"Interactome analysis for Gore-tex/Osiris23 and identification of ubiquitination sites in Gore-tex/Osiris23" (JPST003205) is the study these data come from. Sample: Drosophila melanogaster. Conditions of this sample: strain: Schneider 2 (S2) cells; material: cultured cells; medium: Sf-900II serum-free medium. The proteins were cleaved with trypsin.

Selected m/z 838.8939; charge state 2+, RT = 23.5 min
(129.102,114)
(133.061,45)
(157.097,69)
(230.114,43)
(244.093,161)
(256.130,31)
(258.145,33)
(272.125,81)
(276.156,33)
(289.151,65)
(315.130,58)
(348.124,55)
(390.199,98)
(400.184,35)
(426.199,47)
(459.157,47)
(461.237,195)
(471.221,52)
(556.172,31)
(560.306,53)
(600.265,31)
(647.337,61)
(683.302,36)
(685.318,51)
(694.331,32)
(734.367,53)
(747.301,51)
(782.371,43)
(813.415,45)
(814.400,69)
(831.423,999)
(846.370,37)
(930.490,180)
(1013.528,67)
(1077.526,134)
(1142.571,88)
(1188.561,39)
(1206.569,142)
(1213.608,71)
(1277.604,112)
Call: GVDQAEM(ox)VPSSVANEK (very high)
Mods: oxidation on M7
Chemical formula: C68H113N19O28S
Monoisotopic mass: 1675.7723 Da
Precursor error: +0.6 ppm
Intensity explained: 90%
Order not shown by the fragments: G1-V2, E15-K16
Explained peaks: 129.10 a2 | 157.10 b2 | 244.09 int DQ | 258.15 y2-H2O | 272.13 b3 | 276.16 y2 | 315.13 int DQA | 348.12 int AEM(ox) | 390.20 y3 | 400.18 b4 | 461.24 y4 | 471.22 b5 | 560.31 y5 | 600.27 b6 | 647.34 y6 | 683.30 b7-CH4SO | 694.33 y13-H2O^2+ | 734.37 y7 | 747.30 b7 | 782.37 b8-CH4SO | 813.42 y8-H2O | 814.40 y8-NH3 | 831.42 y8 | 846.37 b8 | 930.49 y9 | 1013.53 y10-CH4SO | 1077.53 y10 | 1142.57 y11-CH4SO | 1188.56 y11-H2O | 1206.57 y11 | 1213.61 y12-CH4SO | 1277.60 y12